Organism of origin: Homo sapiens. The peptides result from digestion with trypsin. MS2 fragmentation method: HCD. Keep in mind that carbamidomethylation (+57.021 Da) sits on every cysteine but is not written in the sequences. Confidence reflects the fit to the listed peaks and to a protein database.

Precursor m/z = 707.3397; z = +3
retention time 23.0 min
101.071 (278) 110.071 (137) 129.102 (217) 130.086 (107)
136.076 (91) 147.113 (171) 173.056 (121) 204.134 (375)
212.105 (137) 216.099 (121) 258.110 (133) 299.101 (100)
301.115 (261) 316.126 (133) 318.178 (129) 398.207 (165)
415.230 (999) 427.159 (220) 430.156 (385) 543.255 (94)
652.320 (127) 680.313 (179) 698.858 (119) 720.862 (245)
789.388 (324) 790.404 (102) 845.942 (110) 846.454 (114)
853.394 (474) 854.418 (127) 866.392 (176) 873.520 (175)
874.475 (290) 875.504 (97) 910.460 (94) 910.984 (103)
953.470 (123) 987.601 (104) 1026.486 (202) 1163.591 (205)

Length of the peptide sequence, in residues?
Number of residues: 19.

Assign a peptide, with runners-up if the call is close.
GDQELHGEPTRIQEDPNGK (prob. 98%)

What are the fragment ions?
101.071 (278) [imm(Q)] 110.071 (137) [imm(H)] 129.102 (217) [y1-H2O] 130.086 (107) [y1-NH3]
136.076 (91) [none] 147.113 (171) [y1] 173.056 (121) [b2] 204.134 (375) [y2]
212.105 (137) [int. PN] 216.099 (121) [none] 258.110 (133) [int. QE] 299.101 (100) [none]
301.115 (261) [b3] 316.126 (133) [none] 318.178 (129) [y3] 398.207 (165) [y4-NH3]
415.230 (999) [y4] 427.159 (220) [none] 430.156 (385) [b4] 543.255 (94) [none]
652.320 (127) [none] 680.313 (179) [none] 698.858 (119) [none] 720.862 (245) [y13++]
789.388 (324) [y14++] 790.404 (102) [none] 845.942 (110) [y15++] 846.454 (114) [none]
853.394 (474) [b15++] 854.418 (127) [none] 866.392 (176) [none] 873.520 (175) [none]
874.475 (290) [none] 875.504 (97) [none] 910.460 (94) [y16++] 910.984 (103) [none]
953.470 (123) [none] 987.601 (104) [none] 1026.486 (202) [none] 1163.591 (205) [none]